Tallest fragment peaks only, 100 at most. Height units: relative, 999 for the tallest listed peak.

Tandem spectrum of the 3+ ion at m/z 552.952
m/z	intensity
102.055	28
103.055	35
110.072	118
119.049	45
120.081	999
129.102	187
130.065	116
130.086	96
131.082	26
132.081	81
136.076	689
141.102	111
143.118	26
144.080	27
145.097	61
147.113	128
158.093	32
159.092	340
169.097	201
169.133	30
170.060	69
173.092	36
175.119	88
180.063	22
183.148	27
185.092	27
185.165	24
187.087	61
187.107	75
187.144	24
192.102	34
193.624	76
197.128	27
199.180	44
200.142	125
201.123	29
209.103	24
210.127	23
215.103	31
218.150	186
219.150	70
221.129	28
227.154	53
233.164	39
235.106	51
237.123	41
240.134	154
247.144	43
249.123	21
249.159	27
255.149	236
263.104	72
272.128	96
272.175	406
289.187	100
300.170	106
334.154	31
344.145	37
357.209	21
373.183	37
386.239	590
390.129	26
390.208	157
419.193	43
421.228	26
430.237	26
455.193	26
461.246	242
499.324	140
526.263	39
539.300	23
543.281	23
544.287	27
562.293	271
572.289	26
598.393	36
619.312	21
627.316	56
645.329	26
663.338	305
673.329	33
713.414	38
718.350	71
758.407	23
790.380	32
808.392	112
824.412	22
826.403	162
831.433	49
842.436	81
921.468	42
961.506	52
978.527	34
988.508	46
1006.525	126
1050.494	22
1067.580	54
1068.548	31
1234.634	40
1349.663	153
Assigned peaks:
  175.12 y1 +R
  390.21 y3 +TN
  461.25 y4 +A
  562.29 y5 +T
  663.34 y6 +T
  826.40 y7 +Y
  300.17 b2 +WI
  718.35 b6
  831.43 b7 +L
  158.09 y1-NH3
  373.18 y3-NH3
  544.29 y5-H2O
  645.33 y6-H2O
  808.39 y7-H2O
  921.47 y8-H2O
  1068.55 y9-H2O
  272.18 a2
  145.10 TA-CO internal
  173.09 TA internal
  187.11 DV-CO internal
  215.10 DV internal
  219.15 VF-CO internal
  247.14 VF internal
  419.19 GDVF internal
  120.08 imm F
  136.08 imm Y
  159.09 imm W
Best candidate: WIGDVFLYTTATNR
Reliability: 99%
Chemical formula: C77H113N19O22 | Bonds covered: 8 of 13 | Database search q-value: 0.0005 | Source protein: Coatomer subunit beta' (DASC09_005770, A0AAV5QET5)

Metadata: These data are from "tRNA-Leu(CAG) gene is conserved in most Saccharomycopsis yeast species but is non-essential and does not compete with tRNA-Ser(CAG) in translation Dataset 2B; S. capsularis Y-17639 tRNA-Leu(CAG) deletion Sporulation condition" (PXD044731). The biological material was derived from Saccharomycopsis capsularis. Sample conditions: strain: NRRL Y-17639; genotype: tRNA-Leu(CAG) deletion; material: cells; treatment: sporulation condition; medium: YM agar; time: 24 days at 25 °C. Proteins were digested with trypsin. Instrument of acquisition: Q Exactive. Fragment m/z values are singly charged equivalents where a charge could be assigned, and as recorded otherwise.